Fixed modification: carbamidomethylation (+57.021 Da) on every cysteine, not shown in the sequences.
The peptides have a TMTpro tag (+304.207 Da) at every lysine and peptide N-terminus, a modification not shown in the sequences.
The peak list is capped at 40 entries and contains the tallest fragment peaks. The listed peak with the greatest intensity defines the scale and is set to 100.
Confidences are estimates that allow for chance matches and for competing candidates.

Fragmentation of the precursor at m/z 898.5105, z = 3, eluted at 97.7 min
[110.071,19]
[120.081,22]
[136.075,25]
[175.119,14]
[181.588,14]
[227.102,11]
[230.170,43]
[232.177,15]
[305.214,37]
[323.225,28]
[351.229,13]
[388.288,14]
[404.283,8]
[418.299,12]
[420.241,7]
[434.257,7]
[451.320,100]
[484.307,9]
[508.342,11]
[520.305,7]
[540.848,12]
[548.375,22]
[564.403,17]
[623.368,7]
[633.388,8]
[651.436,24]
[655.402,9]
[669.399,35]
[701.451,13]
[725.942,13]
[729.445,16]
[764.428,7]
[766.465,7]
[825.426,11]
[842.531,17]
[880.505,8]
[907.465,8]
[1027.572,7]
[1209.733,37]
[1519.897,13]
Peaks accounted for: 120.081: imm F; 305.214: cleaved tag; 451.320: y1; 484.307: b3++; 540.848: b4++; 564.403: y2; 651.436: y3; 669.399: b6++; 725.942: b7++; 766.465: y4; 880.505: y5; 1027.572: y6; 1209.733: b5; 1519.897: b8-H2O
Peptide: KETLEQLSEFNDSLK (confidence 0.98)
Modified residues: only the fixed ones
Intensity explained: 48%
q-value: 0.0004
Protein match: Protein LZIC (Lzic, Q8K3C3)
Position in protein: 47-61
Measured neutral mass: 2692.510 Da
Residues the ladder does not order: K1-T3, S8-E9

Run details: The sample was taken from Mus musculus. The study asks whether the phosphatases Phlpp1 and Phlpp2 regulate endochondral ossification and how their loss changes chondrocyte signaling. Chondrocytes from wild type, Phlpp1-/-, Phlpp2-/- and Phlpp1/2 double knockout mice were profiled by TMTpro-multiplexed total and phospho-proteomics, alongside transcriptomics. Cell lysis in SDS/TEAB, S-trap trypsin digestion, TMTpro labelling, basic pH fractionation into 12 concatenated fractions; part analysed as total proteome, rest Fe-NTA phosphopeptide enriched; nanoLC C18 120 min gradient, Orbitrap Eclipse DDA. Sample conditions: material: chondrocytes; extract: total protein (unenriched); fraction: 07. The digest was prepared with trypsin.